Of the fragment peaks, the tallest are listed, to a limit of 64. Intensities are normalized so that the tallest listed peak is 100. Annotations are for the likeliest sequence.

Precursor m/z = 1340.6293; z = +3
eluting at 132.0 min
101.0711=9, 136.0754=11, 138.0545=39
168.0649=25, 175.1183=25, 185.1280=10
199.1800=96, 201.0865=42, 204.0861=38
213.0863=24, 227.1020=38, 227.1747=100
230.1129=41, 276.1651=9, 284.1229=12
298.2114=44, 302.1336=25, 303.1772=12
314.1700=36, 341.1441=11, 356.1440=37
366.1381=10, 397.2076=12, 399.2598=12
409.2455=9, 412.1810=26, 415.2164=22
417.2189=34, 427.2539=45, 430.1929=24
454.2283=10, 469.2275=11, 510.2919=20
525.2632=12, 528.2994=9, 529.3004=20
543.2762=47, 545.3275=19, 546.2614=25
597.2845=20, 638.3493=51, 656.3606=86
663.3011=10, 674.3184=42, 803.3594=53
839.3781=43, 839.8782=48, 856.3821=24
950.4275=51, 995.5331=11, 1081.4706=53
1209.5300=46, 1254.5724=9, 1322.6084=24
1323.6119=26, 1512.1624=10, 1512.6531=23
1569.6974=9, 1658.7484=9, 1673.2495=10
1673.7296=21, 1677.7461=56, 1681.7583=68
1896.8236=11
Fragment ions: {"y(1) +R": 175.1183, "y(2) +Q": 303.1772, "y(3) +N": 417.2189, "y(4) +E": 546.2614, "y(5) +Q": 674.3184, "y(6) +E": 803.3594, "y(7) +F": 950.4275, "y(8) +M": 1081.4706, "y(9) +Q": 1209.5300, "y(10) +I": 1322.6084, "y(13) +PEE": 1677.7461, "y(13)^2": 839.3781, "y(27)^2": 1569.6974, "b(2) +IL": 227.1747, "b(3) +A": 298.2114, "b(4) +E": 427.2539, "b(5) +T": 528.2994, "b(6) +Q": 656.3606, "b(9) +PEL": 995.5331, "y(29)-18^2": 1673.7296, "b(4)-18": 409.2455, "b(5)-18": 510.2919, "b(6)-18": 638.3493, "a(2)": 199.1800, "a(4)": 399.2598, "int(LA)": 185.1280, "int(AE)": 201.0865, "int(PE)": 227.1020, "int(TQ)": 230.1129, "int(AET-18)": 284.1229, "int(AET)": 302.1336, "int(LAE)": 314.1700, "int(PEE)": 356.1440, "int(PELG)": 397.2076, "int(LAET)": 415.2164, "int(AETQ)": 430.1929, "int(PEEI)": 469.2275, "int(PEEIQ)": 597.2845, "Imm-Q": 101.0711, "y(13)^2 iso1": 839.8782, "y(10) iso1": 1323.6119}
Candidates, best first:
1. ILAETQPELGTW(+15.99)GDGKGEDELSPEEIQMFEQENQR: probable
Calculated mass: 4018.8378 Da
Bond coverage: 18 of 34
Protein match: Syntaxin-18 (STX18, Q9P2W9)
Organism: Homo sapiens
Measured neutral mass: 4018.866 Da

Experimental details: The specimen is from Homo sapiens. Conditions of this sample: method: strong cation exchange fractionation; extract: strong cation exchange peptide fraction; fraction: SCX fraction 4. The proteins were cleaved with trypsin. Fragmentation technique: HCD.